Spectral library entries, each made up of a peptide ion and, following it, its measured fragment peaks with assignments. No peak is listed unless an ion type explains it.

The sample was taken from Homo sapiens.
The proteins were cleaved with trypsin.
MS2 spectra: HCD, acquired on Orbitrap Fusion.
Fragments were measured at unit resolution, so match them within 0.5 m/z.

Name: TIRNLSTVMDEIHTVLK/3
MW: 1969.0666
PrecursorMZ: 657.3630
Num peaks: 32
129.12 305 y1-H2O
147.11 286 y1
187.11 143 a2
260.24 185 y2
371.31 103 b3
429.46 157 y11+++
460.36 227 y4
543.49 375 y9++
580.43 190 b5-H2O or y5-NH3
597.39 577 y5
685.44 349 b6
710.49 249 y6
768.50 543 b7-H2O
786.53 999 b7
787.52 441 b7 M+1
797.66 412 b14-H2O++
806.66 347 b14++
839.49 254 y7
885.60 766 b8
886.55 407 b8 M+1
936.59 123 y8-H2O
954.55 722 y8
955.58 368 y8 M+1
1016.59 121 b9
1068.57 96 y9-NH3
1085.65 568 y9
1086.64 469 y9 M+1
1131.67 156 b10
1260.72 241 b11
1261.68 178 b11 M+1
1373.76 151 b12
1374.86 137 b12 M+1
P(correct): 99%

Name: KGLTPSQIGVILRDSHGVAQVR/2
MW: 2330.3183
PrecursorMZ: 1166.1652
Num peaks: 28
175.21 137 y1
382.28 37 b4-H2O
400.32 39 b4
402.30 13 y3
473.38 19 y4
554.37 12 y5-H2O
629.42 35 y6
712.50 29 b7
766.39 51 y7
767.56 21 y7 M+1
825.56 29 b8
853.59 482 y8
882.77 30 b9
930.23 30 b18++
951.57 29 y9-NH3
966.88 142 y18++
968.57 60 y9
1017.47 42 y19++
1029.81 61 b20++
1079.43 67 b21++
1157.63 999 precursor-H2O++
1207.80 16 b12
1363.86 25 b13
1365.02 21 b13 M+1
1479.02 220 b14
1480.01 204 b14 M+1
1489.94 31 y14-NH3
1490.95 22 y14-NH3 M+1
P(correct): 99%

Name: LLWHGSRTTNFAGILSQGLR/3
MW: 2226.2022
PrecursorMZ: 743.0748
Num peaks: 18
159.05 281 immonium W
175.17 119 y1
199.18 185 a2
473.14 86 y4
522.30 160 a4 or y10-H2O++
560.38 188 y5
588.45 312 y11++
605.90 338 y17+++
628.74 301 b17+++
667.98 353 y18+++
673.44 293 y6
839.72 999 y16++
843.56 447 y8
908.28 928 y17++
914.64 221 y9
1001.28 580 y18++
1175.65 189 y11
1176.58 69 y11 M+1
P(correct): 99%